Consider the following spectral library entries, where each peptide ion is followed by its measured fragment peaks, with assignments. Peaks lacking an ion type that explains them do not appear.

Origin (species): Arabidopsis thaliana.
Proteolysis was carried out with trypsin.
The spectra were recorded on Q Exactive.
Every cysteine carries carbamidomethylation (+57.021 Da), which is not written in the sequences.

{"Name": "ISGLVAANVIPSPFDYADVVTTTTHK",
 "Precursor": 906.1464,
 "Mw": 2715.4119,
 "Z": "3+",
 "mz": [470.299, 486.270, 544.241, 587.322, 688.366, 726.423, 787.435, 797.893, 808.466, 825.490, 841.411, 880.933, 886.501, 889.935, 938.575, 946.479, 1001.530, 1072.568, 1235.629, 1350.658, 1497.719, 1594.780, 1681.814, 1760.859, 1778.866],
 "intensity": [2, 1, 4, 2, 8, 4, 12, 17, 2, 8, 3, 3, 6, 24, 4, 10, 14, 15, 9, 11, 7, 17, 11, 10, 100],
 "label": ["b5", "y4", "PSPFD internal", "y5", "y6", "b8", "y7", "y14(2+)", "b9-NH3", "b9", "y15(2+)", "y16-H2O(2+)", "y8", "y16(2+)", "b10", "y17(2+)", "y9", "y10", "y11", "y12", "y13", "y14", "y15", "y16-H2O", "y16"]}
Probability: 0.99